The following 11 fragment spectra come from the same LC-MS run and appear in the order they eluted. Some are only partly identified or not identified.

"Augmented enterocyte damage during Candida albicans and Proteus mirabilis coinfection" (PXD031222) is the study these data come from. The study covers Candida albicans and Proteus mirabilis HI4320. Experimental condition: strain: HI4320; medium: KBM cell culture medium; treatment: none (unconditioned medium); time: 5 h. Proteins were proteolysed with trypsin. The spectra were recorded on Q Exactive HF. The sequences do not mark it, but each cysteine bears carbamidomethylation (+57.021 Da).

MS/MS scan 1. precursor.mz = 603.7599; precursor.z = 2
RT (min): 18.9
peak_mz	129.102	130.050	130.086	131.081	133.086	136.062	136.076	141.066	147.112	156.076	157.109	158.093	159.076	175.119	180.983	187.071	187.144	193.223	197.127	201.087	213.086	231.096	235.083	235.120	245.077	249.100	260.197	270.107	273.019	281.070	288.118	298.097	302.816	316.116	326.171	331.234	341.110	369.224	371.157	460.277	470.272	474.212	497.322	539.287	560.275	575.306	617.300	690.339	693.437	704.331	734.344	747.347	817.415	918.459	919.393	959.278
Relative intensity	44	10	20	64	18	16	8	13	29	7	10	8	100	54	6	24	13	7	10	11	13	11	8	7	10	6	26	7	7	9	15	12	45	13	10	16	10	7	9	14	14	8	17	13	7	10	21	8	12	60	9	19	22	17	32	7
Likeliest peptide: TGEGDGDDEALK 99%
Theoretical neutral mass: 1205.5048 Da; Cleavages seen: 9 of 11; Precursor neutral mass: 1205.505 Da
Assignments:
129.102	y1-H2O
130.086	y1-NH3
131.081	a2
141.066	b2-H2O
147.112	y1
159.076	b2
260.197	y2
270.107	b3-H2O
288.118	b3
316.116	internal-DEA
331.234	y3
460.277	y4
575.306	y5
690.339	y6
747.347	y7
919.393	y9

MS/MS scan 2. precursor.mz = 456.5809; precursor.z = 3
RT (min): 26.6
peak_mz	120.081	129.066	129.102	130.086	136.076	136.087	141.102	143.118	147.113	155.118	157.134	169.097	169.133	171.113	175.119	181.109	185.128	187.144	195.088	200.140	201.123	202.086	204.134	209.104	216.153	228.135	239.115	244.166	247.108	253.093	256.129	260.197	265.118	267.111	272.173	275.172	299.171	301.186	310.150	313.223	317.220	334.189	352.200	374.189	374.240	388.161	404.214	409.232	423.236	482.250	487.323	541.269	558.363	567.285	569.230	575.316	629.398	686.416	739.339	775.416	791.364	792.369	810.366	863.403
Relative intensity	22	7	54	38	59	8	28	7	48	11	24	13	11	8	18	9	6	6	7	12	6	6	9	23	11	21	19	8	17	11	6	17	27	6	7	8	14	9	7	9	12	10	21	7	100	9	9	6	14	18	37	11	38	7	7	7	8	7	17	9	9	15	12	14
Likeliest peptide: AHSQLSADAILNK 80%
Precursor neutral mass: 1366.721 Da
Assignments:
129.102	y1-H2O
130.086	y1-NH3
147.113	y1
181.109	a2
209.104	b2
244.166	y4 2+
374.240	y3
487.323	y4
558.363	y5
792.369	b8-H2O
810.366	b8
863.403	b9-H2O

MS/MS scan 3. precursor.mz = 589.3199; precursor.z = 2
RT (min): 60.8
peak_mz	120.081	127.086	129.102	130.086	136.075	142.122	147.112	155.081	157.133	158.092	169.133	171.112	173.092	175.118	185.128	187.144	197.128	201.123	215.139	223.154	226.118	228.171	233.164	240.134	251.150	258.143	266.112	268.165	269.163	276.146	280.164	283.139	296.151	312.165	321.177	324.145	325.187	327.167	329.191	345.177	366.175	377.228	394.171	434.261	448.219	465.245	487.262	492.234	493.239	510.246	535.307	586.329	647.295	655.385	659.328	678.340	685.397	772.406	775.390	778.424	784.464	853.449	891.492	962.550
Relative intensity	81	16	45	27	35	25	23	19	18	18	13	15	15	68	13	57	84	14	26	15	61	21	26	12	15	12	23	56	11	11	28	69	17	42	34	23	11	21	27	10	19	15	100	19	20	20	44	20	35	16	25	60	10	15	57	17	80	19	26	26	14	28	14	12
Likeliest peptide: [Gln->pyro-Glu]-QGPQVVVGTPGR 99%
Theoretical neutral mass: 1176.6251 Da; Cleavages seen: 7 of 11; Precursor neutral mass: 1176.625 Da
Assignments:
158.092	y1-NH3
175.118	y1
240.134	internal-VGT-H2O
258.143	internal-VGT
266.112	b3
283.139	internal-GPQ
312.165	y3-NH3
325.187	internal-PQV
329.191	y3
366.175	a4
394.171	b4
465.245	a5
487.262	y5
493.239	b5
586.329	y6
685.397	y7
784.464	y8
Probable co-eluting peptide: ITALGSVTISSK [z=2] - y1 147.112, b2 215.139, y3 321.177, y4 434.261, y5 535.307, y8 778.424, y10 962.550

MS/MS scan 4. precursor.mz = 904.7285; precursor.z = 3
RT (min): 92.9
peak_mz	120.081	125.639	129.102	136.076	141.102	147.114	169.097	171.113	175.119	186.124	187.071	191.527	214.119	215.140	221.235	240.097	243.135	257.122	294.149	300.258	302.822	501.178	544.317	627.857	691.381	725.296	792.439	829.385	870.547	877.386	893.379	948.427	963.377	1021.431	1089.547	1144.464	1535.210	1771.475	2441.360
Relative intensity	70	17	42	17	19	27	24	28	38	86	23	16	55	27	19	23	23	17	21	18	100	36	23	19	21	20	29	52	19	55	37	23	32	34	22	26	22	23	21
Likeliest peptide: NVGSFDNNDPTVGSGMVGAPACGDVM[Oxidation]K 90%
Theoretical neutral mass: 2711.1626 Da; Cleavages seen: 7 of 26; Precursor neutral mass: 2711.164 Da
Assignments:
120.081	immonium F
129.102	y1-H2O
147.114	y1
186.124	a2
214.119	b2
294.149	y2
501.178	internal-PACGD
725.296	y6
829.385	y8-CH4SO
893.379	y8
963.377	b9
1021.431	y10
1144.464	b11-NH3

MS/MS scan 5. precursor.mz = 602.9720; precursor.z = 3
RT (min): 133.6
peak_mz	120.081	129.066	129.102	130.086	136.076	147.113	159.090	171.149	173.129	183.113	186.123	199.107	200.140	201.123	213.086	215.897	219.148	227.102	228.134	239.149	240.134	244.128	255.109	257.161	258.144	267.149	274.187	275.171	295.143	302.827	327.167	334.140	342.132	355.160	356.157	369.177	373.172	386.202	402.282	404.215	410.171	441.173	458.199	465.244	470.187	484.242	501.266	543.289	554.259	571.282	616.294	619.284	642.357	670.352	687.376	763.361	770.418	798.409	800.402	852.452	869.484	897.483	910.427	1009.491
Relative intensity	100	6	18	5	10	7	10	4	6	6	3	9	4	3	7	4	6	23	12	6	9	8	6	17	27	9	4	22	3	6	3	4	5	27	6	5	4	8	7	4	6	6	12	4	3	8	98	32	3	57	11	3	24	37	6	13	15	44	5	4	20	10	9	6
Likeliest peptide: DREGIVQVFFDPEQK 99%
Theoretical neutral mass: 1805.8948 Da; Cleavages seen: 11 of 14; Precursor neutral mass: 1805.894 Da
Assignments:
120.081	immonium F
129.102	y1-H2O
130.086	y1-NH3
147.113	y1
199.107	internal-PE-CO
200.140	internal-VQ-CO
213.086	internal-DP
227.102	internal-PE
228.134	internal-VQ
255.109	b2-NH3
257.161	y2-H2O
258.144	y2-NH3
267.149	internal-FF-CO
275.171	y2
295.143	internal-FF
327.167	b6-NH3 2+
342.132	internal-DPE
355.160	internal-PEQ
386.202	y3-H2O
404.215	y3
410.171	internal-FFD
441.173	b4-NH3
458.199	b4
470.187	internal-DPEQ
484.242	y4-NH3
501.266	y4
543.289	a5
554.259	b5-NH3
571.282	b5
616.294	y5
642.357	a6
670.352	b6
763.361	y6
770.418	a7
798.409	b7
869.484	a8
897.483	b8
910.427	y7
1009.491	y8

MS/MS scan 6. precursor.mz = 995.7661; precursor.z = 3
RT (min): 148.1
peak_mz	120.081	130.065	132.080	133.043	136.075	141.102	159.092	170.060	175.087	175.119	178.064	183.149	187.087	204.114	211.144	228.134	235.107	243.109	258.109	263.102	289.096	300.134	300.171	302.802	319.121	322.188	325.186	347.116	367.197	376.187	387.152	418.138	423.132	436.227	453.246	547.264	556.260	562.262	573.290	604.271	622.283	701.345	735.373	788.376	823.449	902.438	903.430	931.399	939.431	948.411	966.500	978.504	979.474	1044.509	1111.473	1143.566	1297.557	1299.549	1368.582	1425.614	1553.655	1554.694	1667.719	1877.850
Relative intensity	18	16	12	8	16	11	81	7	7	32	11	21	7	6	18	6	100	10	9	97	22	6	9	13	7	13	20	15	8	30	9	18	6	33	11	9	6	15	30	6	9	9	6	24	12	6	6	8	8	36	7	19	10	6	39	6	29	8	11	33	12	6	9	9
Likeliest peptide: DFIWCQEEPLNQGAWYCSQHNFR 99%
Theoretical neutral mass: 2984.2759 Da; Cleavages seen: 17 of 22; Precursor neutral mass: 2984.276 Da
Assignments:
120.081	immonium F
133.043	immonium C(cam)
136.075	immonium Y
159.092	immonium W
175.119	y1
183.149	internal-PL-CO
211.144	internal-PL
228.134	internal-LN
235.107	a2
243.109	internal-NQ
258.109	internal-QE
263.102	b2
289.096	internal-CQ
300.171	internal-IW
319.121	internal-WC-CO
322.188	y2
325.186	internal-PLN
347.116	internal-WC
376.187	b3
387.152	internal-QEE
418.138	internal-CQE
436.227	y3
453.246	internal-PLNQ
556.260	y4-NH3
562.262	b4
573.290	y4
701.345	y5
788.376	y6
931.399	y7-NH3
939.431	y15 2+
948.411	y7
1111.473	y8
1297.557	y9
1368.582	y10
1425.614	y11
1553.655	y12
1667.719	y13
1877.850	y15

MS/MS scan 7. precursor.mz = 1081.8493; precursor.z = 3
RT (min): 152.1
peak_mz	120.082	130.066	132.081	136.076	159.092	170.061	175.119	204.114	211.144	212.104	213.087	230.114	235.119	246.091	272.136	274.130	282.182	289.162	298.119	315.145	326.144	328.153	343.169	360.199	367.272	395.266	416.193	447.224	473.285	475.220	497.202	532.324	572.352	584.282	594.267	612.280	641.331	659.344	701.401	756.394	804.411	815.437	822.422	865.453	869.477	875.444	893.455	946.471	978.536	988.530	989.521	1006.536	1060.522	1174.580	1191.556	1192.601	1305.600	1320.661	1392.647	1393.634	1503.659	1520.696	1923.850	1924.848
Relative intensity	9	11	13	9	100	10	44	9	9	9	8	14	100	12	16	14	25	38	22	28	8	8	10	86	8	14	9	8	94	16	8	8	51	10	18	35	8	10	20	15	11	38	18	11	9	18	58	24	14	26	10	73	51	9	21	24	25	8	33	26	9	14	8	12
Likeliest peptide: HPTEFPLAIWQTGSGTQSNMNMNEVLANR 99%
Theoretical neutral mass: 3242.5237 Da; Cleavages seen: 20 of 28; Precursor neutral mass: 3242.526 Da
Assignments:
120.082	immonium F
159.092	immonium W
175.119	y1
211.144	internal-PL
212.104	internal-QT-H2O
230.114	internal-QT
235.119	b2
246.091	internal-NM
272.136	y2-NH3
282.182	internal-PLA
289.162	y2
315.145	internal-WQ
328.153	internal-PTE
343.169	y3-NH3
360.199	y3
395.266	internal-PLAI
416.193	internal-WQT
447.224	b8 2+
473.285	y4
475.220	internal-PTEF
572.352	y5
584.282	a5
594.267	b5-H2O
612.280	b5
701.401	y6
804.411	b7-H2O
815.437	y7
822.422	b7
865.453	a8
875.444	b8-H2O
893.455	b8
946.471	y8
978.536	a9
988.530	b9-H2O
1006.536	b9
1060.522	y9
1191.556	y10
1192.601	b10
1305.600	y11
1320.661	b11
1392.647	y12
1503.659	y13-NH3
1520.696	y13
1923.850	y18
1924.848	y18 M+1

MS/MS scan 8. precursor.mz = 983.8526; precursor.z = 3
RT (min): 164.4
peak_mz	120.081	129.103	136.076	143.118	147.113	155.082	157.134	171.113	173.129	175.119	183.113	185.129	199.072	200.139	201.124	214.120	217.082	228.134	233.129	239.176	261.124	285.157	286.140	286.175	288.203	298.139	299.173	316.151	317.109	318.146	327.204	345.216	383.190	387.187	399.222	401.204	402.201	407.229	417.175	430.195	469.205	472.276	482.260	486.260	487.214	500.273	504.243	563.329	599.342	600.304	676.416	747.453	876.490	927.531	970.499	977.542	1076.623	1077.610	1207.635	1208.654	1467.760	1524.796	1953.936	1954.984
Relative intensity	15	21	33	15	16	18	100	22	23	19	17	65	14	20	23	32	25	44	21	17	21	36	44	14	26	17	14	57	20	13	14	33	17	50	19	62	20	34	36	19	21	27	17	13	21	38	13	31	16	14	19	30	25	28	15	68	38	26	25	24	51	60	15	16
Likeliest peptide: AITDVVNIGIGGSDLGPYMVTEALRPYK 99%
Theoretical neutral mass: 2948.5317 Da; Cleavages seen: 16 of 27; Precursor neutral mass: 2948.536 Da
Assignments:
129.103	y1-H2O
136.076	immonium Y
143.118	internal-IG-CO
147.113	y1
155.082	internal-GP
157.134	a2
171.113	internal-IG
173.129	internal-VT-CO
183.113	internal-VT-H2O
185.129	b2
199.072	internal-TD-H2O
200.139	internal-NI-CO
201.124	internal-VT
214.120	internal-VN
217.082	internal-TD
228.134	internal-NI
233.129	internal-PY-CO
261.124	internal-PY
285.157	internal-NIG
286.140	internal-DLG
286.175	b3
298.139	internal-TDV-H2O
316.151	internal-TDV
317.109	internal-GGSD
318.146	internal-GPY
327.204	internal-VNI
383.190	b4-H2O
401.204	b4
407.229	y3
472.276	a5
482.260	b5-H2O
500.273	b5
563.329	y4
599.342	b6
676.416	y5
747.453	y6
876.490	y7
977.542	y8
1076.623	y9
1207.635	y10
1467.760	y12
1524.796	y13
1954.984	b20-H2O

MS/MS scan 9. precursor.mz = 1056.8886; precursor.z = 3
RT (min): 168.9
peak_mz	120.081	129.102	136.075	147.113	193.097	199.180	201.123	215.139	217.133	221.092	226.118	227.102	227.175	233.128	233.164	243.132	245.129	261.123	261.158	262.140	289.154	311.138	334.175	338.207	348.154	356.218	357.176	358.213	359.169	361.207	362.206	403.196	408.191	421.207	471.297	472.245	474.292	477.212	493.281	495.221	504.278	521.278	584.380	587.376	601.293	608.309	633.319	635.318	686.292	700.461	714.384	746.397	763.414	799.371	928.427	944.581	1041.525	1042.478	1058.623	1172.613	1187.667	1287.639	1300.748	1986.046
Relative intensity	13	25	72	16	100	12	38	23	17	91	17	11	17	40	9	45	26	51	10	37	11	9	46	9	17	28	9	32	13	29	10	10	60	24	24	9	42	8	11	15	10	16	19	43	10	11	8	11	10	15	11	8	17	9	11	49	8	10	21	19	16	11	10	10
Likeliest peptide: GYLSPYFINKPETGTAELENPFILLVDK 99%
Theoretical neutral mass: 3167.6431 Da; Cleavages seen: 14 of 27; Precursor neutral mass: 3167.644 Da
Assignments:
120.081	immonium F
129.102	y1-H2O
136.075	immonium Y
147.113	y1
193.097	a2
199.180	internal-IL-CO
201.123	internal-LS
217.133	internal-PF-CO
221.092	b2
227.102	internal-PE
227.175	internal-IL
233.128	internal-PY-CO
233.164	internal-FI-CO
245.129	internal-PF
261.123	internal-PY
261.158	internal-FI
262.140	y2
311.138	internal-YF
334.175	b3
348.154	internal-SPY
357.176	internal-LEN
358.213	internal-PFI
359.169	internal-NPF
361.207	y3
403.196	b4-H2O
408.191	internal-PYF
421.207	b4
471.297	internal-PFIL
474.292	y4
495.221	internal-SPYF
521.278	internal-PYFI
584.380	internal-PFILL
587.376	y5
635.318	internal-PYFIN
700.461	y6
763.414	internal-PYFINK
944.581	y8
1058.623	y9
1187.667	y10
1300.748	y11
1986.046	y18
Probable co-eluting peptide: ELLIADGIDPTDLLEAAGASK [z=2] - b2 243.132, b3 356.218, y4 362.206, y6 504.278, y7 633.319, y12 1172.613, y13 1287.639

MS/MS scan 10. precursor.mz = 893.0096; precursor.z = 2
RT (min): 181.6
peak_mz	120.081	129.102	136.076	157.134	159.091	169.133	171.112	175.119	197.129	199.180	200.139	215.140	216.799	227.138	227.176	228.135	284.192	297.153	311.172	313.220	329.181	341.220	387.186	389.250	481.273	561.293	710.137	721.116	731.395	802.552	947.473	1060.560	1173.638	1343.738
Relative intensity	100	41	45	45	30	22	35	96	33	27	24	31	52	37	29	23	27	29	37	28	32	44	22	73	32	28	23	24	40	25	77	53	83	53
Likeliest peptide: SAIGLGILLSEGIGDTLR 99%
Theoretical neutral mass: 1784.0044 Da; Cleavages seen: 9 of 17; Precursor neutral mass: 1784.005 Da
Assignments:
171.112	internal-IG
175.119	y1
197.129	internal-TL-H2O
199.180	internal-IL-CO
215.140	internal-TL
227.176	internal-IL
311.172	b4-H2O
329.181	b4
387.186	internal-LSEG
389.250	y3
481.273	b6-H2O
561.293	y5
731.395	y7
947.473	y9
1060.560	y10
1173.638	y11
1343.738	y13

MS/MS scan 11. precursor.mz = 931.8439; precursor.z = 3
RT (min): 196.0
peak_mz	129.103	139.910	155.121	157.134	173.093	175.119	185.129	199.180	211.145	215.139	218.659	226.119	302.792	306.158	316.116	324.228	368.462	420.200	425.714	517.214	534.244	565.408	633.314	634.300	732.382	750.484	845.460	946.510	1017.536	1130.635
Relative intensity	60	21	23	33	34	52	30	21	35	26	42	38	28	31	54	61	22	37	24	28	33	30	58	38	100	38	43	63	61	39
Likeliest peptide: ANKPLLIIAEDVEGEALATLVVNNMR 90%
Theoretical neutral mass: 2792.5106 Da; Cleavages seen: 11 of 25; Precursor neutral mass: 2792.510 Da
Assignments:
157.134	internal-IA-CO
173.093	internal-AT
175.119	y1
185.129	internal-IA
211.145	internal-PL
215.139	internal-TL
306.158	y2
324.228	internal-PLL
420.200	y3
517.214	y4-NH3
534.244	y4
633.314	y5
732.382	y6
750.484	b7
845.460	y7
946.510	y8
1017.536	y9
1130.635	y10